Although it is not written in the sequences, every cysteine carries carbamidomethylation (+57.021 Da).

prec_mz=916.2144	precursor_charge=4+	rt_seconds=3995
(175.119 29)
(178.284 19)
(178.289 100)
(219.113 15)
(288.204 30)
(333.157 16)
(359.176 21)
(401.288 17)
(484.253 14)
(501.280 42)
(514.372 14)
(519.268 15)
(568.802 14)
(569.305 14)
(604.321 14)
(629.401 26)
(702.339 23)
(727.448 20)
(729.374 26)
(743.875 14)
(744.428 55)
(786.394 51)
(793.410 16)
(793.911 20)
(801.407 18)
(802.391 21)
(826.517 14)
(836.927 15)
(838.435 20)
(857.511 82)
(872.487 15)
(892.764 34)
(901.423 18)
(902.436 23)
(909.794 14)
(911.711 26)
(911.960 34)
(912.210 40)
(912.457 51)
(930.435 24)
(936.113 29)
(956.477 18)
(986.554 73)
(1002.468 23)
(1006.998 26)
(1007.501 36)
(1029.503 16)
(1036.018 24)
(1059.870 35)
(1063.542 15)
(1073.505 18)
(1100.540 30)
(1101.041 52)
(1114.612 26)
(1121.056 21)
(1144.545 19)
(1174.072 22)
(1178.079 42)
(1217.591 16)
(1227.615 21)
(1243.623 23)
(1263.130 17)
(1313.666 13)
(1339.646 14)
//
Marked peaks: 857.511: y7 | 986.554: y8 | 744.428: y6 | 1101.041: b20++ 13C | 912.457: prec-NH3++++ 13C2 | 912.210: prec-NH3++++ 13C | 911.960: prec-NH3++++ | 1100.540: b20++ | 288.204: y2 | 175.119: y1 | 911.711: prec-H2O++++ | 629.401: y5 | 1114.612: y9 | 930.435: b9 | 1036.018: b19++ | 1243.623: y21++ | 902.436: b16++ | 1174.072: b21++ | 401.288: y3 | 333.157: b3 | 1029.503: b10 | 1217.591: b22++ | 219.113: b2 | 514.372: y4
Candidate peptides:
- FANPQEGSVVFDDQIRGPIEFSNQELDDLIIR (0.99)
Theoretical neutral mass: 3660.8060 Da | Precursor mass error: +6.1 ppm | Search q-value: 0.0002 | Protein: Glutamate--tRNA ligase (gltX, Q8XBN2) | Protein positions: 142-173 | Taxon: Escherichia coli | Measured neutral mass: 3660.828 Da | Order not fixed by the main ion series: F1-A2, P4-V9, D12-R16, G17-I19

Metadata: Organism: Escherichia coli. Sample details: fraction: peptide SEC fraction 6. Digestion protease: trypsin. Spectra were recorded on Orbitrap Fusion Lumos using HCD fragmentation.